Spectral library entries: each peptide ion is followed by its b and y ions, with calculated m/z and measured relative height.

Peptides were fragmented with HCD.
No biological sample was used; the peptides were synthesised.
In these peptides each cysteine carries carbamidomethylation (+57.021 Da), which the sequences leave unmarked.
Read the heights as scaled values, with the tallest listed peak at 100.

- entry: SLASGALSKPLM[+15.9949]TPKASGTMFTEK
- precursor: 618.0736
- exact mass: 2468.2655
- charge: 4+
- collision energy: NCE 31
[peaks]
147.113|8 y1
201.123|37 b2
272.160|5 b3
276.155|4 y2
359.193|2 b4
377.203|5 y3
552.277|2 y15^3
598.803|7 y11^2
623.986|2 y17^3
661.681|4 y18^3
685.360|8 y19^3
704.367|16 y20^3
733.378|32 y21^3
757.057|100 y22^3
827.913|25 y15^2
891.960|5 y16^2
935.476|16 y17^2
971.450|3 y9
992.018|5 y18^2
1196.598|3 y11

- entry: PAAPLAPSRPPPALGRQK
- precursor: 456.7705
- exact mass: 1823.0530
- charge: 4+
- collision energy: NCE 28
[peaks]
147.113|22 y1
169.097|48 b2
240.134|35 b3
301.193|9 y5^2
337.187|8 b4
431.251|24 b9^2
435.258|28 y12^3
482.290|7 y9^2
488.294|19 y4
521.308|11 b6
528.983|96 y15^3
552.662|25 y16^3
601.378|11 y5
612.348|16 b13^2
652.383|100 y12^2
687.902|50 y13^2
744.444|25 y14^2
792.970|6 y15^2

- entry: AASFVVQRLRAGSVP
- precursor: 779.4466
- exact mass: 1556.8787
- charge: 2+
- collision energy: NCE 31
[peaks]
116.071|51 y1
230.114|29 b3
377.182|28 b4
476.250|19 b5
564.835|28 b10^2
586.331|22 y6
664.893|23 y12^2
672.381|37 b13^2
699.415|41 y7
708.410|98 y13^2
721.915|100 b14^2

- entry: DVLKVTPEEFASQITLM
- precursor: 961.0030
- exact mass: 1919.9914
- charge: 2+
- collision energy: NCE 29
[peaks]
150.058|11 y1
215.103|12 b2
263.142|32 y2
328.187|14 b3
364.190|19 y3
456.282|11 b4
477.274|8 y4
506.271|11 b9^2
555.350|30 b5
579.806|36 b10^2
615.324|53 b11^2
656.398|100 b6
658.840|22 b12^2
722.870|22 b13^2
779.412|33 b14^2
829.935|48 b15^2
882.493|9 b8
886.477|12 b16^2
1011.536|36 b9
1158.604|19 b10
1229.641|29 b11
1265.608|15 y11
1316.673|14 b12
1444.732|15 b13
1557.816|5 b14

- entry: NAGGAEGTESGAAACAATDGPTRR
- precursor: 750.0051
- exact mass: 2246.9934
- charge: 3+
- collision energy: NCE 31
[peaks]
175.119|7 y1
186.087|42 b2
243.109|7 b3
293.675|15 y5^2
300.130|11 b4
371.167|6 b5
586.342|33 y5
687.831|18 y14^2
731.347|34 y15^2
795.868|30 y16^2
846.392|28 y17^2
874.903|100 y18^2
939.424|60 y19^2
974.943|20 y20^2
1003.453|38 y21^2
1031.964|68 y22^2

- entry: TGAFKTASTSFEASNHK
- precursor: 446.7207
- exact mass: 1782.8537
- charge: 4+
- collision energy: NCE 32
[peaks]
147.113|25 y1
159.076|48 b2
230.114|20 b3
243.127|7 y4^2
278.646|14 y5^2
284.172|26 y2
343.167|7 y6^2
377.182|2 b4
398.215|16 y3
416.701|19 y7^2
460.217|12 y8^2
469.900|3 y13^3
485.247|51 y4
505.277|18 b5
510.741|7 y9^2
554.257|6 y10^2
556.284|100 y5
561.609|3 y16^3
589.775|3 y11^2
606.325|9 b6
640.299|7 y12^2
677.362|7 b7
685.326|78 y6
704.347|7 y13^2
764.394|11 b8
832.395|34 y7
865.441|3 b9
919.427|15 y8
952.473|8 b10
1107.506|3 y10
1500.697|2 b15

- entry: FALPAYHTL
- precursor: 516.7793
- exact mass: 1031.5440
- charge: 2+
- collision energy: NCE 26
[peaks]
132.102|1 y1
219.113|81 b2
233.150|1 y2
332.197|15 b3
351.184|34 y6^2
370.208|8 y3
407.727|21 y7^2
429.250|1 b4
500.287|1 b5
533.272|4 y4
604.309|5 y5
663.350|1 b6
701.362|100 y6
800.409|1 b7
814.446|15 y7
885.483|4 y8
901.457|1 b8

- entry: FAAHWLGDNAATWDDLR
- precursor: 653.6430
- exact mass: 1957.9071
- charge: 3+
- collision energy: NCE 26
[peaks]
175.119|2 y1
219.113|4 b2
288.203|27 y2
352.672|7 y5^2
427.209|5 b4
438.714|2 y7^2
449.714|4 b8^2
474.233|1 y8^2
506.735|39 b9^2
518.257|33 y4
542.254|48 b10^2
577.773|6 b11^2
613.288|7 b5
628.296|7 b12^2
704.336|69 y5
726.372|13 b6
783.394|4 b7
805.384|100 y6
876.421|49 y7
898.421|14 b8
906.427|2 y16^2
947.458|5 y8
1012.464|19 b9
1083.501|22 b10
1154.538|10 b11
1255.585|3 b12

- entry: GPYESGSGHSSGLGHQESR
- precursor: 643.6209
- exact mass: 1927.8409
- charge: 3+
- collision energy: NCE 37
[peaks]
155.081|100 b2
175.119|12 y1
262.151|37 y2
318.145|19 b3
328.659|6 y5^2
357.170|6 y6^2
391.194|14 y3
442.223|2 y8^2
447.187|6 b4
485.739|1 y9^2
519.252|29 y4
529.255|7 y10^2
534.219|2 b5
597.784|18 y11^2
608.765|9 b13^2
626.295|12 y12^2
656.311|19 y5
669.811|11 y13^2
698.322|26 y14^2
713.333|47 y6
741.838|56 y15^2
806.359|29 y16^2
826.417|14 y7
883.438|33 y8
887.891|28 y17^2
936.417|1 y18^2
970.470|51 y9
1057.502|74 y10
1194.561|7 y11
1216.523|1 b13
1251.583|6 y12
1273.544|2 b14
1338.615|1 y13
1482.668|2 y15

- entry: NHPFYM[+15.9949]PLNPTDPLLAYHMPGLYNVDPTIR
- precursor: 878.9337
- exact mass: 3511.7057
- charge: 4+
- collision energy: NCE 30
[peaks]
175.119|7 y1
252.109|25 b2
403.668|45 b6^2
452.195|11 b7^2
486.303|85 y4
496.230|5 b4
508.737|5 b8^2
565.758|6 b9^2
601.330|12 y5
622.835|7 y11^2
659.294|35 b5
688.356|3 y12^2
700.399|7 y6
795.075|4 y21^3
806.329|100 b6
814.442|9 y7
838.417|5 y14^2
977.505|8 y8
1016.466|11 b8
1035.546|42 y18^2
1090.589|4 y9
1093.059|9 y19^2
1130.509|17 b9
1143.583|5 y20^2
1192.109|25 y21^2
1244.663|47 y11
1249.131|15 y22^2
1375.704|13 y12
1512.763|8 y13
1675.826|4 y14

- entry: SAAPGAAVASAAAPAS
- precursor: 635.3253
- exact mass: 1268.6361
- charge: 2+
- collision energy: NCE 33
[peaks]
106.050|2 y1
159.076|20 b2
177.087|4 y2
230.114|11 b3
274.140|100 y3
327.166|3 b4
345.177|10 y4
455.225|4 b6
487.251|1 y6
526.262|8 b7
625.330|12 b8
696.367|16 b9
783.400|2 b10
854.437|3 b11
925.474|4 b12
996.511|2 b13
1040.537|1 y13

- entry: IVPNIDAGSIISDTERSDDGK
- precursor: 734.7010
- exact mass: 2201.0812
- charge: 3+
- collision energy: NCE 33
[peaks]
147.113|58 y1
204.134|81 y2
213.160|38 b2
319.161|27 y3
611.781|15 y11^2
677.321|9 y6
740.350|28 y14^2
775.868|59 y15^2
833.382|93 y16^2
889.924|45 y17^2
907.412|38 y8
946.945|40 y18^2
995.472|77 y19^2
1022.439|27 y9
1109.471|100 y10
1222.555|57 y11